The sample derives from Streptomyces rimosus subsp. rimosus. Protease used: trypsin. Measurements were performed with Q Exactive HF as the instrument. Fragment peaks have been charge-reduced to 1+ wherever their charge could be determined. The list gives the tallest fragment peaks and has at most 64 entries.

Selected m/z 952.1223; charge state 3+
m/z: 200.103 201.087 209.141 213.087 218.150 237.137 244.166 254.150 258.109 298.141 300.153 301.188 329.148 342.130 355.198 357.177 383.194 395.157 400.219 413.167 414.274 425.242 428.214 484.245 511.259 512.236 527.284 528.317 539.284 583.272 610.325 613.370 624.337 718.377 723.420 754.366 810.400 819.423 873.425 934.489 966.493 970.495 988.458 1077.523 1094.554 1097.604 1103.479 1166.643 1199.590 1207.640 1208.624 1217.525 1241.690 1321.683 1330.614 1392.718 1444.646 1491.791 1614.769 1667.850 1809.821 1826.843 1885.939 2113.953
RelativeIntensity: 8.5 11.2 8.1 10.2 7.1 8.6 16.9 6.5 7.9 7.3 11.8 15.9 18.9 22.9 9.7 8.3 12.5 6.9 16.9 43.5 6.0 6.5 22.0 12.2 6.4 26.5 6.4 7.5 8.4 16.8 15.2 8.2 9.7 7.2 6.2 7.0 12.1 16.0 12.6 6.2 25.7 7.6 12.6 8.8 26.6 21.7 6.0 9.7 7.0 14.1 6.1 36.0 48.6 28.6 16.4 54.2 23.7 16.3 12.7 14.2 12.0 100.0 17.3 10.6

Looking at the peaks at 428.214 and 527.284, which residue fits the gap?
The spacing comes out at 99.070. That corresponds to valine (V), residue mass 99.068.

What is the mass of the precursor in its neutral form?
2853.345 Da, where the mass equals 3 times (m/z − 1.00728).

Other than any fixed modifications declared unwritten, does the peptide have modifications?
Yes, the peptide has carbamidomethylation on C21.

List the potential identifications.
- AGAEVVTIGTEPDGLNINDDC[+57.0215]GSTHIAK, 99%

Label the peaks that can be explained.
1826.843 y17, 1392.718 b15-H2O, 1217.525 y11, 1444.646 y13, 342.130 internal EPD, 428.214 b5, 329.148 b4, 400.219 a5, 1330.614 y12, 610.325 b7-H2O, 1614.769 y15, 873.425 y8, 988.458 y9, 383.194 internal PDGL, 1809.821 y17-NH3, 2113.953 y20, 200.103 b3, 357.177 internal GAEV, 258.109 internal GAE, 218.150 y2, 527.284 b6, 1103.479 y10

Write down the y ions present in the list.
y2, y8, y9, y10, y11, y12, y13, y15, y17 and y20.

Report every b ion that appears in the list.
b3, b4, b5 and b6.